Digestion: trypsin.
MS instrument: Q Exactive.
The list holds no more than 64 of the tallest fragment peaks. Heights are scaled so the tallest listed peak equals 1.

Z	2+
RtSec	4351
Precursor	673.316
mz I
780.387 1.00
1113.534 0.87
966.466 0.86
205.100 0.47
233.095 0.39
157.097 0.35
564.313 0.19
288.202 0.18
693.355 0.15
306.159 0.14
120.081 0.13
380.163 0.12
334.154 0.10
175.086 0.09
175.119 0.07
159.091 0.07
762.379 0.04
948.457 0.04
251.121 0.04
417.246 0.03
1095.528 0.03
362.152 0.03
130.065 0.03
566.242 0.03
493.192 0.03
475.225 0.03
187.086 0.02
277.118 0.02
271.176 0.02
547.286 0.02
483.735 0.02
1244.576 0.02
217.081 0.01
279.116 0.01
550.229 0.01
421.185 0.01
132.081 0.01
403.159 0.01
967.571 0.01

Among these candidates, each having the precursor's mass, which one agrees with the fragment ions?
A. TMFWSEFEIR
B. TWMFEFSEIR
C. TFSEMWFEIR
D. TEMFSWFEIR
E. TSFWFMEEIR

The answer is A. Matched b and y ion counts: 13 for A, 6 for B, 5 for C, 5 for D and 4 for E.

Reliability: confident
Fragment assignments:
* 780.387 = y_6
* 1113.534 = y_8
* 966.466 = y_7
* 205.100 = a_2
* 233.095 = b_2
* 564.313 = y_4
* 288.202 = y_2
* 693.355 = y_5
* 306.159 = internal FW-CO
* 120.081 = immonium F
* 380.163 = b_3
* 334.154 = internal FW
* 175.119 = y_1
* 159.091 = immonium W
* 762.379 = y_6-H2O
* 948.457 = y_7-H2O
* 251.121 = internal MF-CO
* 417.246 = y_3
* 1095.528 = y_8-H2O
* 362.152 = b_3-H2O
* 566.242 = b_4
* 493.192 = internal SEFE
* 475.225 = y_7-NH3++
* 277.118 = internal EF
* 271.176 = y_2-NH3
* 547.286 = y_4-NH3
* 483.735 = y_7++
* 1244.576 = y_9
* 217.081 = internal SE
* 279.116 = internal MF
* 550.229 = internal FWSE
* 421.185 = internal FWS
* 403.159 = internal WSE